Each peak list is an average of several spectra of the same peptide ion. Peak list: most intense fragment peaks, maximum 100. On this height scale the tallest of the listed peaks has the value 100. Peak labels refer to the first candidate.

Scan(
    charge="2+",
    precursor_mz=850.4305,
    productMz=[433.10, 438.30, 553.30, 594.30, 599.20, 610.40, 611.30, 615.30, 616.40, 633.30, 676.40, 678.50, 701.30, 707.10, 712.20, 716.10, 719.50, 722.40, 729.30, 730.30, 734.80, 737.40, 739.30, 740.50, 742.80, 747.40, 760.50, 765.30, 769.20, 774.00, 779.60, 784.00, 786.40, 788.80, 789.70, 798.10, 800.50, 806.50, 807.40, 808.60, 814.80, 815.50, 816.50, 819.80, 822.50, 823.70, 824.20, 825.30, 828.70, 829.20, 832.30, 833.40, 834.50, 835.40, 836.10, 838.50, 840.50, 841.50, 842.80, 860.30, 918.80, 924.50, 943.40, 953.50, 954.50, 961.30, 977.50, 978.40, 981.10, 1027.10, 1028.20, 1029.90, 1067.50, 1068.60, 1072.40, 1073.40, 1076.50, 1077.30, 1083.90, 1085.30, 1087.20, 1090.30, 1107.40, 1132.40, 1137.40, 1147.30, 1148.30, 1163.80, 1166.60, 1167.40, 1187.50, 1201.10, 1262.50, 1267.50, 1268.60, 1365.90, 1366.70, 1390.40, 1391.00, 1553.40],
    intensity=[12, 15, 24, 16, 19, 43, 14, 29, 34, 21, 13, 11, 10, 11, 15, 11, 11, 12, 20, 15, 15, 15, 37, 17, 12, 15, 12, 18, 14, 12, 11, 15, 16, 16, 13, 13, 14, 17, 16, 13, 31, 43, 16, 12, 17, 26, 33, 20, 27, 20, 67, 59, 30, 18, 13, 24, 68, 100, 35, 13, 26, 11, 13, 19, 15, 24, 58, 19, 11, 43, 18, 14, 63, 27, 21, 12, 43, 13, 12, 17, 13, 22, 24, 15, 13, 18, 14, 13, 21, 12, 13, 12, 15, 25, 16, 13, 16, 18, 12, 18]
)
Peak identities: b4 (433.10) | y3 (438.30) | y4 (553.30) | y5 (610.40) | y5 iso1 (611.30) | b6-18 (615.30) | b6 (633.30) | y6 (739.30) | b7 (747.40) | y7 (840.50) | precursor-18^2 (841.50) | y8 (953.50) | y9 (1067.50) | y9 iso1 (1068.60) | y10 (1166.60) | y10 iso1 (1167.40) | b12 (1262.50) | y11 (1267.50) | y11 iso1 (1268.60) | y12 (1366.70)
What it could be:
1. GIYVTVNITEGDQYK [0.99]
Modifications: none | Calculated monoisotopic mass: 1698.8465 Da | Cleavages seen: 10 of 14 | Residues whose order the peaks leave open: G1-Y3, Q13-K15

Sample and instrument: The sample derives from Escherichia coli. Fragmentation used: CID. Fragment masses are of low resolution, good to about 0.5 m/z.